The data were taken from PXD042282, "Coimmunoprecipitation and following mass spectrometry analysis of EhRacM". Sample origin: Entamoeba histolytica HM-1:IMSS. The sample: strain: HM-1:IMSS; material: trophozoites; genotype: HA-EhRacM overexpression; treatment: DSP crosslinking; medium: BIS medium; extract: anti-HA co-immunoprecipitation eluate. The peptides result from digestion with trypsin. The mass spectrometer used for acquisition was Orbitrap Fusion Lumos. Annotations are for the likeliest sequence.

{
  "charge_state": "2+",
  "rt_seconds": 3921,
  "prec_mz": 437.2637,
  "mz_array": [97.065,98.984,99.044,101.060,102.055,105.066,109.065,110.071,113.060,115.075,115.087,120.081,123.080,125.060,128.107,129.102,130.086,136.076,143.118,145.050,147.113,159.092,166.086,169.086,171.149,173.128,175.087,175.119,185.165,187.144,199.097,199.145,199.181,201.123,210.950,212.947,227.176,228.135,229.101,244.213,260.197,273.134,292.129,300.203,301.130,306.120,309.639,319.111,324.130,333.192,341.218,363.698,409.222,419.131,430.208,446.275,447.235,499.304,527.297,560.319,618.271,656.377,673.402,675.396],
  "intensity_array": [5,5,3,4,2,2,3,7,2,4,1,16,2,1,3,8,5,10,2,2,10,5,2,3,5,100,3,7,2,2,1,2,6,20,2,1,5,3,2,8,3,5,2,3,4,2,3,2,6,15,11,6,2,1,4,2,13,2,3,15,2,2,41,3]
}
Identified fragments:
129.102,y1-18
130.086,y1-17
147.113,y1
159.092,Imm-W
173.128,a2
199.181,IL-28 internal
201.123,b2
227.176,IL internal
228.135,LN internal
273.134,NW-28 internal
301.130,NW internal
333.192,y2
341.218,LLN internal
430.208,y3-17
447.235,y3
527.297,LLNW internal
560.319,y4
656.377,y5-17
673.402,y5
Possible identities:
* SILLNWK, probability 99%
Calculated mass: 872.5120 Da; Intensity explained: 64%; Bonds covered: 5 of 6; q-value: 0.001; Observed mass: 872.513 Da